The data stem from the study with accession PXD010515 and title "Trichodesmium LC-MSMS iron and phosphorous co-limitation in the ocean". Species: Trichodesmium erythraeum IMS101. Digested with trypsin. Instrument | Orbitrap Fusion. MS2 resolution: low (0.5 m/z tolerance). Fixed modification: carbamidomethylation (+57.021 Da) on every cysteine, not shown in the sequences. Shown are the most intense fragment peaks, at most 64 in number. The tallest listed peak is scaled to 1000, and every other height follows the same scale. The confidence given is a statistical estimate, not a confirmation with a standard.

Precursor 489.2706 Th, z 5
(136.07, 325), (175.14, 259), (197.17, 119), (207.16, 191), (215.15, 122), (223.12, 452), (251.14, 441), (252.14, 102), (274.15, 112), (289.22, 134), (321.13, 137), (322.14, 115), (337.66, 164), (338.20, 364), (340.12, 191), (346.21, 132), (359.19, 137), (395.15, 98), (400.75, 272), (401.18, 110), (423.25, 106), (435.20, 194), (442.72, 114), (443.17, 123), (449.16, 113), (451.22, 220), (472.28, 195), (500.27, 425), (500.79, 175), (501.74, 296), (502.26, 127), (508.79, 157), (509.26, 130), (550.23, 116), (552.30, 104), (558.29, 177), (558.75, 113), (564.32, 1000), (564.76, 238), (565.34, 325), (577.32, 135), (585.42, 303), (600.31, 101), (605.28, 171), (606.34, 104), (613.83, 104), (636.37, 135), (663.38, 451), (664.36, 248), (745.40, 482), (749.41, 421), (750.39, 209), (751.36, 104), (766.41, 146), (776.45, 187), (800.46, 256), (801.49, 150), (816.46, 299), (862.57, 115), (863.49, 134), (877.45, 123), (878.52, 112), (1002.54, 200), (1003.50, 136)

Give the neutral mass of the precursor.
Using (m/z − 1.00728) × 5, the mass is 2441.317 Da.

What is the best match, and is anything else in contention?
HLLGRPPLDQAEISDHVLIYR - 99%

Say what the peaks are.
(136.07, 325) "immonium Y", (175.14, 259) "y1", (197.17, 119) "n/a", (207.16, 191) "n/a", (215.15, 122) "n/a", (223.12, 452) "a2", (251.14, 441) "b2", (252.14, 102) "n/a", (274.15, 112) "n/a", (289.22, 134) "b5++", (321.13, 137) "y2-NH3", (322.14, 115) "n/a", (337.66, 164) "b6++", (338.20, 364) "y2", (340.12, 191) "n/a", (346.21, 132) "b3-H2O", (359.19, 137) "n/a", (395.15, 98) "n/a", (400.75, 272) "n/a", (401.18, 110) "n/a", (423.25, 106) "n/a", (435.20, 194) "n/a", (442.72, 114) "b8++", (443.17, 123) "n/a", (449.16, 113) "n/a", (451.22, 220) "y3", (472.28, 195) "n/a", (500.27, 425) "b9++", (500.79, 175) "n/a", (501.74, 296) "y8++", (502.26, 127) "n/a", (508.79, 157) "n/a", (509.26, 130) "n/a", (550.23, 116) "n/a", (552.30, 104) "n/a", (558.29, 177) "y9++ or y14+++", (558.75, 113) "n/a", (564.32, 1000) "y4", (564.76, 238) "n/a", (565.34, 325) "n/a", (577.32, 135) "b5", (585.42, 303) "n/a", (600.31, 101) "b11++", (605.28, 171) "n/a", (606.34, 104) "n/a", (613.83, 104) "n/a", (636.37, 135) "n/a", (663.38, 451) "y5", (664.36, 248) "n/a", (745.40, 482) "n/a", (749.41, 421) "n/a", (750.39, 209) "n/a", (751.36, 104) "n/a", (766.41, 146) "n/a", (776.45, 187) "n/a", (800.46, 256) "y6", (801.49, 150) "y6 isotope", (816.46, 299) "n/a", (862.57, 115) "n/a", (863.49, 134) "n/a", (877.45, 123) "n/a", (878.52, 112) "n/a", (1002.54, 200) "y8", (1003.50, 136) "y8 isotope"

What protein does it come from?
Phycobilisome linker polypeptide (Tery_0985, Q117F9), residues 101 to 121.

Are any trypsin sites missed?
It has none.

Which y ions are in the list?
y1, y2, y3, y4, y5, y6 and y8.